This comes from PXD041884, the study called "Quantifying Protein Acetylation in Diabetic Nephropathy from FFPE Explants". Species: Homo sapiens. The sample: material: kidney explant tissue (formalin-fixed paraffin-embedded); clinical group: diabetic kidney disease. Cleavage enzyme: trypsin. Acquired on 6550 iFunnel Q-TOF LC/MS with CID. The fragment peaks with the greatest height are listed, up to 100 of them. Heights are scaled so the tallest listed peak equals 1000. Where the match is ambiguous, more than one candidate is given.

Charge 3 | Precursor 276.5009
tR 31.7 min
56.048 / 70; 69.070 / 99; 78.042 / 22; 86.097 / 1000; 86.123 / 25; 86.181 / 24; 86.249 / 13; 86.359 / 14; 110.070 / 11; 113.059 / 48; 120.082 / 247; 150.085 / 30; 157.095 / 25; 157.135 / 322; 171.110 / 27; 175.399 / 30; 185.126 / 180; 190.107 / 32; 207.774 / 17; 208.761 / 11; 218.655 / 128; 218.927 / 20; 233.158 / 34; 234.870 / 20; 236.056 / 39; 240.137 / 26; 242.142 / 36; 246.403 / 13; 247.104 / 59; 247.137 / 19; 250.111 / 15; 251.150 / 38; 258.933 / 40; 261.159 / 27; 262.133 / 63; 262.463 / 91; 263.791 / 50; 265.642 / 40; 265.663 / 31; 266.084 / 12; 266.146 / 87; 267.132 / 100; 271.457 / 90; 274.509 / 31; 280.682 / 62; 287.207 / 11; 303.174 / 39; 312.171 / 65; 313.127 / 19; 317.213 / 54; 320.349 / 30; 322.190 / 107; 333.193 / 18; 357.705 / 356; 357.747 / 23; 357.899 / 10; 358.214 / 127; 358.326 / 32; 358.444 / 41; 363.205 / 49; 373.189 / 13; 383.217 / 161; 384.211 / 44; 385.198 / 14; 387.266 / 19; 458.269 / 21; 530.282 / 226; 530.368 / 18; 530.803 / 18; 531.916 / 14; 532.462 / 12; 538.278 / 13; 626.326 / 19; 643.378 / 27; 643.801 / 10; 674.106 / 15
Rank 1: LALFAHR [likely, 80%] / something else [long shot, 20%]
Neutral mass: 826.481 Da
Annotated peaks: 86.097 L/I immonium | 357.705 y6++ | 157.135 a2+ | 120.082 F immonium | 530.282 y4+ | 185.126 b2+ | 383.217 y3+ | 322.190 y5++ | 265.642 y4++ | 261.159 internal LF | 643.378 y5+ | 110.070 H immonium